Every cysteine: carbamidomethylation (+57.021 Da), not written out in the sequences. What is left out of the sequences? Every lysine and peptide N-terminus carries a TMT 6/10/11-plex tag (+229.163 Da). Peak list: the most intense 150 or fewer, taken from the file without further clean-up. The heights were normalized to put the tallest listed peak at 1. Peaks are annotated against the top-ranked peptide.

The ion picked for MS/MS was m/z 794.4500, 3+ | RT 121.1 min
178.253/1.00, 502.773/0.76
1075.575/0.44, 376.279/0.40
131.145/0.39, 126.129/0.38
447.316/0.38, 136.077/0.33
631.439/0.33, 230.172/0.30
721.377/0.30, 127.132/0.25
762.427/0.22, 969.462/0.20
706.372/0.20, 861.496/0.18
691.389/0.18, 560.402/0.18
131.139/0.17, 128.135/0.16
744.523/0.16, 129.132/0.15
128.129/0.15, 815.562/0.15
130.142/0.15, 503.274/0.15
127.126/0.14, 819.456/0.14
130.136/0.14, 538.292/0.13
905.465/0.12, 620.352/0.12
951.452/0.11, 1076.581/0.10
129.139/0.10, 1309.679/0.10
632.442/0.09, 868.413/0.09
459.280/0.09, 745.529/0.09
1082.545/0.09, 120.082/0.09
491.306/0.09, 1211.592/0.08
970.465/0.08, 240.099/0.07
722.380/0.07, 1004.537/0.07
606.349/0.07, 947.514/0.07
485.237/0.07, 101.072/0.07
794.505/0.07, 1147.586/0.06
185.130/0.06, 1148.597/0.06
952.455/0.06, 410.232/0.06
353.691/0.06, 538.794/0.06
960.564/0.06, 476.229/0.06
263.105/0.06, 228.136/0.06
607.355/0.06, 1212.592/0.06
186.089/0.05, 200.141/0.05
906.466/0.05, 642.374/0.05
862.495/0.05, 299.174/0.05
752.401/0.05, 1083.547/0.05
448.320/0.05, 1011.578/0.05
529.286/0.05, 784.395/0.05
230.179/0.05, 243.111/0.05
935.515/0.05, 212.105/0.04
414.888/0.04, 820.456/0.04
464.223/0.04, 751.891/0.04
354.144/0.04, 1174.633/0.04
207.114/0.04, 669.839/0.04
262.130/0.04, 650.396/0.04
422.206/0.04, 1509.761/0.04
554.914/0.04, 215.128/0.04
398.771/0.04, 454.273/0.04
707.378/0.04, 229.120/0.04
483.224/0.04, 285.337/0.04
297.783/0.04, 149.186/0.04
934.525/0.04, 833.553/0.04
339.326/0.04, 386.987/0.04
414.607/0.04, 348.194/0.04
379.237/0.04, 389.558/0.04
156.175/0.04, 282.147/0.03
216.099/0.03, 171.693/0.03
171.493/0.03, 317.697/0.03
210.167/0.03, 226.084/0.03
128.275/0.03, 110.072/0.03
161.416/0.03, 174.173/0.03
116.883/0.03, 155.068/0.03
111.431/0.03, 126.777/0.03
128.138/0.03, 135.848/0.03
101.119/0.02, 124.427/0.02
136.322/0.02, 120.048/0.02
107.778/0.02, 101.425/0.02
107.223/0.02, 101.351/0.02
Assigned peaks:
101.072,Imm-Q
120.082,Imm-F
126.129,reporter
127.126,reporter
127.132,reporter
128.129,reporter
128.135,reporter
128.138,reporter
129.132,reporter
129.139,reporter
130.136,reporter
130.142,reporter
131.139,reporter
131.145,reporter
230.172,cleaved tag
299.174,int(NLA)
376.279,y(1)
447.316,y(2)
448.320,y(2) M+1
459.280,b(3)
485.237,int(IEQN)
560.402,y(3)
606.349,b(4)
607.355,b(4) M+1
631.439,y(4)
632.442,y(4) M+1
650.396,y(10)²⁺
721.377,b(5)
722.380,b(5) M+1
744.523,y(5)
745.529,y(5) M+1
815.562,y(6)
868.413,b(6)
905.465,b(7)-CH4SO
906.466,b(7)-CH4SO M+1
951.452,b(7)-H2O
952.455,b(7)-H2O M+1
969.462,b(7)
970.465,b(7) M+1
1082.545,b(8)
1083.547,b(8) M+1
1147.586,b(9)-CH4SO
1148.597,b(9)-CH4SO M+1
1211.592,b(9)
1212.592,b(9) M+1
Leading candidate: GTAFDM(ox)TIEQNLAIALAK
How sure: 0.99
Mods: oxidation on M6
Formula: C100[13C]8H179N23[15N]2O32S
Precursor mass error: +8.6 ppm
Explained intensity: 46%
Backbone bonds with an ion: 13 of 17
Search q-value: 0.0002
Source protein: ABC transporter related (Dhaf_4551, B8FWQ4)
Precursor neutral mass: 2380.328 Da
Order taken from the database: G1-A3, Q10-L12

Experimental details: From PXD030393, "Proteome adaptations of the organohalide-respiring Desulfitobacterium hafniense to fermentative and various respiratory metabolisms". Sample origin: Desulfitobacterium hafniense DCB-2. Sample conditions: strain: DCB-2; material: cells; extract: OFF-Gel peptide fraction; fraction: 01. Proteins were subjected to digestion with trypsin. Peptides were fragmented with HCD and the spectra were recorded on Orbitrap Fusion Lumos.